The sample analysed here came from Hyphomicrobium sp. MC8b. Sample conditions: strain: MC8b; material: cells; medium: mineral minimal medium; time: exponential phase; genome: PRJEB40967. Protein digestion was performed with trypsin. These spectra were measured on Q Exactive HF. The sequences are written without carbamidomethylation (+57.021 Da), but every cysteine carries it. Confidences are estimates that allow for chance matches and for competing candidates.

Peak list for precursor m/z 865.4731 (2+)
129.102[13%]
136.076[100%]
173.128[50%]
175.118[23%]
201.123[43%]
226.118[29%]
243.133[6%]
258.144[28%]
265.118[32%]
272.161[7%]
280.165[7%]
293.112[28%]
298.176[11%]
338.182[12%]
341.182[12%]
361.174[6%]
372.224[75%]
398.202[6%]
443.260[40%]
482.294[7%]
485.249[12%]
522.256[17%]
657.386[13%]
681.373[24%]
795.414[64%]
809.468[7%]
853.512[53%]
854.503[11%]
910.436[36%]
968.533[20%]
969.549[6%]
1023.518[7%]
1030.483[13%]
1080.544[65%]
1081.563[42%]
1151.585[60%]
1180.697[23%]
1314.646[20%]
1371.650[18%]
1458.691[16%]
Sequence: YESGIVLDPVTIAPQK
P(correct): 90%
Explained intensity: 42% | Cleavages seen: 7 of 15 | Protein: Inosine-5'-monophosphate dehydrogenase (guaB, A0A1I7NJT1)
Fragment assignments:
372.224  y3+
443.260  y4+
657.386  y6+
853.512  y8+
968.533  y9+
1180.697  y11+
293.112  b2+
129.102  y1-H2O+
258.144  y2-NH3+
265.118  a2+
280.165  int PVT-H2O
298.176  int PVT
482.294  int PVTIA
136.076  imm(Y)
Probable second peptide in the scan: SLASGYAGIDNPVFYR, charge 2, m/z 865.43; its peaks: y1+ 175.118, b2+ 201.123, b3+ 272.161, y2+ 338.182, y3+ 485.249, y5+ 681.373, y6+ 795.414, y7+ 910.436, y8+ 1023.518, y9+ 1080.544, y10+ 1151.585, y11+ 1314.646, y13+ 1458.691